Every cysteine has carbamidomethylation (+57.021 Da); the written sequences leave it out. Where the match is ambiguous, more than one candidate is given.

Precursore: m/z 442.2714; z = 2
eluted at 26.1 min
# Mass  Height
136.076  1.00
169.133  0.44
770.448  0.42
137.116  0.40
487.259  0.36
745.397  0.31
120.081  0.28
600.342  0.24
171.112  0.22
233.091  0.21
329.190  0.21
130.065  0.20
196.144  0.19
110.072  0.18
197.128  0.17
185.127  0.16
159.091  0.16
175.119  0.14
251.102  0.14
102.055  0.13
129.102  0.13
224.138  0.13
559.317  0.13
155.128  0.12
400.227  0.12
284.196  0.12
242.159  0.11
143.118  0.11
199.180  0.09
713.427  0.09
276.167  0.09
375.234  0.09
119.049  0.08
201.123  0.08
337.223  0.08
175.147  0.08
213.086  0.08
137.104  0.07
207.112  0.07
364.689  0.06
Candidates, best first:
1) IGLLSASSK(+8) - 0.99
PTMs: a heavy SILAC label on K9 | Molecular formula: C32[13C]6H70N8[15N]2O13 | Calculated mass: 882.5266 Da | Precursor error: +1.9 ppm | Bond coverage: 8 of 8 | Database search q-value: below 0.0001 | Taxon: Homo sapiens
Fragment ions: y8 770.448; y1-H2O 137.116; y5 487.259; y6 600.342; b2 171.112; y3 329.190; y1 155.128; y4 400.227; b3 284.196; y2 242.159; a2 143.118; y7 713.427

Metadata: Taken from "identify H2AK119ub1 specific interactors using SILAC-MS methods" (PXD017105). Organism of origin: Homo sapiens. Recorded for this sample: strain: HEK293T; material: nuclear extract pull-down; extract: mononucleosome pull-down, in-gel digest; bait: H2AK119ub1 mononucleosome and unmodified H2A mononucleosome mixed. Digestion protease: trypsin. Instrument: Q Exactive (fragmentation by HCD).